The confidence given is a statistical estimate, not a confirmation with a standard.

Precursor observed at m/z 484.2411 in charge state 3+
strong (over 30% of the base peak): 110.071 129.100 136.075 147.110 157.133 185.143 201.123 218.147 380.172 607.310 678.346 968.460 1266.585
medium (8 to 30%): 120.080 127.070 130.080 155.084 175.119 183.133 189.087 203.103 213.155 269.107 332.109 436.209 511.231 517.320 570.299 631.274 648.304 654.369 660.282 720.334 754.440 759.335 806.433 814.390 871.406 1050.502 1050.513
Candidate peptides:
1. ALSEDEKAPYEAK (prob. 99%)
Modified residues: none
Chemical formula: C63H99N15O24
Error: +1.9 ppm
Matched intensity: 40%
Cleavages seen: 7 of 12
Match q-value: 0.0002
Matched peaks: 157.133 a2; 1266.585 y11; 607.310 y5; 147.110 y1; 201.123 y2-NH3; 678.346 y6; 136.075 Y immonium; 218.147 y2; 806.433 y7; 1050.513 y9; 332.109 int. SED

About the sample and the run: Digestion enzyme: trypsin.